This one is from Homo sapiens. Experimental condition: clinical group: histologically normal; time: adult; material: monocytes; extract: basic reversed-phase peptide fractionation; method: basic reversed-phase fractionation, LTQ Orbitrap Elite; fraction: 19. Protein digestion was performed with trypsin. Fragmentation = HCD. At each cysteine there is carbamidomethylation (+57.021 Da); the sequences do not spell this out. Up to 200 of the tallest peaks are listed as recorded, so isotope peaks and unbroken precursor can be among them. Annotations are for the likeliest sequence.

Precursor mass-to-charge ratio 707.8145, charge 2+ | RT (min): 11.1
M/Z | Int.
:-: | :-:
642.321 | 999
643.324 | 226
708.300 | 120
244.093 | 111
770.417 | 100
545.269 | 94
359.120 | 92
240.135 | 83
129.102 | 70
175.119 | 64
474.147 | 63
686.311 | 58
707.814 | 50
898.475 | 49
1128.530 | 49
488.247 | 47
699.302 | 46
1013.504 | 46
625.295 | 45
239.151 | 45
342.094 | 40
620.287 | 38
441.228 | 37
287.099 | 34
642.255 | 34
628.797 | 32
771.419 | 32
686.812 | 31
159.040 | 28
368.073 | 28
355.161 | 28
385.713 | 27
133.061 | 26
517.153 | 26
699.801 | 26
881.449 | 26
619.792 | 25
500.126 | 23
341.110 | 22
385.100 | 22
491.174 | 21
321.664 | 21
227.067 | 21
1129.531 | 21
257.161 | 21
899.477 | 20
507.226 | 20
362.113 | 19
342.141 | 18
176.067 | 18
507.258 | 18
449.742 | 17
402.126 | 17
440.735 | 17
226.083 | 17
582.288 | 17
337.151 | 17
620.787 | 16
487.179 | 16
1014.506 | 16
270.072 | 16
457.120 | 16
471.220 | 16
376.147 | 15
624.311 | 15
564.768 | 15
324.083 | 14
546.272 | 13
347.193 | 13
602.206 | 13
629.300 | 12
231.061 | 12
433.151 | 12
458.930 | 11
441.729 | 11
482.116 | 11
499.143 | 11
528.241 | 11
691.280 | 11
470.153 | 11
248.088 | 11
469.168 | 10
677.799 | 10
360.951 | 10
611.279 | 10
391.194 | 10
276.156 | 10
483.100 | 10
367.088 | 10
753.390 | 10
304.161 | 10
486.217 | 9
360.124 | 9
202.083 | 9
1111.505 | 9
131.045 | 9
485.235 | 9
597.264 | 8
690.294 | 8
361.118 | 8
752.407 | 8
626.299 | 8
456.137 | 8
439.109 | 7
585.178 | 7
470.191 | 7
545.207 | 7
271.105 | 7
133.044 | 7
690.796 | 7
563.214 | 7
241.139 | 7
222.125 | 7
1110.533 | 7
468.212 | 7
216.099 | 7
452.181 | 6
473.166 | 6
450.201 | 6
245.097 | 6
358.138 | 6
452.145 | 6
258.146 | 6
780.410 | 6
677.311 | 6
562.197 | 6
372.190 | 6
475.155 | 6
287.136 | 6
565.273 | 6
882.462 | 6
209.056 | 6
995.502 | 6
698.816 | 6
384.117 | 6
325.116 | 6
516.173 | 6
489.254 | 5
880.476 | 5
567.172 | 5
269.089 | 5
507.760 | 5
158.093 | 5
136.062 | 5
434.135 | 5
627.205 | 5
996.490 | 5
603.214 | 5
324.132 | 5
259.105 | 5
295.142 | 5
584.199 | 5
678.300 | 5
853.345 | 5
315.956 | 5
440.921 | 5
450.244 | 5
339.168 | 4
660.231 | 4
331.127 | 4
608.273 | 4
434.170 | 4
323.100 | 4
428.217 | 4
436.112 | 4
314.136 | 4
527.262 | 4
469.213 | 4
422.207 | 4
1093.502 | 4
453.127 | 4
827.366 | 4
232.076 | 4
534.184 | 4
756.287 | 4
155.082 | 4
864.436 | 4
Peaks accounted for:
mz,ion
131.045,a1+
155.082,internal-PG
158.093,y1-NH3+
159.040,b1+
175.119,y1+
216.099,internal-QD-CO
231.061,internal-DD
244.093,internal-QD
245.097,internal-QD iso1
257.161,internal-QK
259.105,a2+
269.089,b2-H2O+
270.072,b2-NH3+
287.099,b2+
287.136,y2-NH3+
304.161,y2+
314.136,internal-PSE
321.664,y6++
339.168,internal-PGPS
359.120,internal-QDD
360.124,internal-QDD iso1
372.190,internal-DQK
384.117,b3-H2O+
385.100,b3-NH3+
385.713,y7++
391.194,y3+
402.126,b3+
440.735,y8-H2O++
441.228,y8-NH3++
441.729,y8-NH3++ iso1
449.742,y8++
450.244,y8++ iso1
468.212,internal-PGPSE
469.213,internal-PGPSE iso1
471.220,y4-NH3+
487.179,internal-QDDQ
488.247,y4+
489.254,y4+ iso1
499.143,b4-H2O+
500.126,b4-NH3+
507.258,y9++
507.760,y9++ iso1
517.153,b4+
527.262,y5-H2O+
528.241,y5-NH3+
545.269,y5+
546.272,y5+ iso1
564.768,y10++
565.273,y10++ iso1
619.792,y11-H2O++
620.287,y11-NH3++
620.787,y11-NH3++ iso1
624.311,y6-H2O+
625.295,y6-NH3+
626.299,y6-NH3+ iso1
627.205,b5-H2O+
628.797,y11++
629.300,y11++ iso1
642.321,y6+
643.324,y6+ iso1
699.302,precursor-NH3++
699.801,precursor-NH3++ iso1
707.814,precursor++
752.407,y7-H2O+
753.390,y7-NH3+
756.287,b6-NH3+
770.417,y7+
771.419,y7+ iso1
881.449,y8-NH3+
898.475,y8+
899.477,y8+ iso1
1013.504,y9+
1014.506,y9+ iso1
1111.505,y10-NH3+
1128.530,y10+
1129.531,y10+ iso1
Proposed sequence: [Carbamyl]-DQDDQKPGPSER
Reliability: almost certain, 99%
Close rivals: none
Chemical formula: C55H87N19O25 | Bonds covered: 11 of 11 | Protein: Scaffold attachment factor B1 (SAFB, Q15424) | Position in protein: 538-549 | Order not shown by the fragments: none